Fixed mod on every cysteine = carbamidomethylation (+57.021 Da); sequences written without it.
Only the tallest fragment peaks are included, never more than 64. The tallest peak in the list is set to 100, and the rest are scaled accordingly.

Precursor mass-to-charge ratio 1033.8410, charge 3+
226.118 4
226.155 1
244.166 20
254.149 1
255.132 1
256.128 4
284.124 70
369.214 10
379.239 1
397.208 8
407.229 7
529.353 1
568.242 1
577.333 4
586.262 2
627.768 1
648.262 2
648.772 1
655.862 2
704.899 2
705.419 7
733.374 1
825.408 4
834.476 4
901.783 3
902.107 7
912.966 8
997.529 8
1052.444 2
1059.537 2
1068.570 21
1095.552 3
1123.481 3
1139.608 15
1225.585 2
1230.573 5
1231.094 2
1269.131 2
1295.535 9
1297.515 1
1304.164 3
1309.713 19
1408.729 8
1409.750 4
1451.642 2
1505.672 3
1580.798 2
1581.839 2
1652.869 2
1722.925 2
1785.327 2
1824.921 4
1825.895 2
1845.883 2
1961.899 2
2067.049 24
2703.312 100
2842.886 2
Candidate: DAPLPASMQAHEEAAGDVGLAAYEKK(+42.01)YPK
Confidence: 80%
Lower-ranked matches: DAPLPASMQAHEEAAGDVGLAAYEK(+42.01)KYPK (confidence 5%)
The doubt is over which residue is modified.
Taxon: Nitrososphaera viennensis
Peak labels for the first candidate: 244.166 = y_2 | 407.229 = y_3 | 577.333 = y_4 | 705.419 = y_5 | 834.476 = y_6 | 997.529 = y_7 | 1068.570 = y_8 | 1139.608 = y_9 | 1309.713 = y_11 | 704.899 = y_12(2+) | 1722.925 = y_16 | 1059.537 = y_19(2+) | 2703.312 = y_25 | 284.124 = b_3 | 397.208 = b_4 | 226.155 = y_2-18 | 1230.573 = b_12-18 | 256.128 = a_3 | 369.214 = a_4 | 586.262 = int(PASMQA)

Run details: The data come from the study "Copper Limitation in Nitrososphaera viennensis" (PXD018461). The sample is from Nitrososphaera viennensis EN76. Sample conditions: strain: EN76; material: cells; treatment: copper limitation (TETA chelator); time: 13 days; extract: TRIzol protein extract. Proteins were digested with trypsin. Spectrometer: Q Exactive Plus. Multiply charged fragments may be listed at their singly charged m/z, since the data were charge-deconvoluted.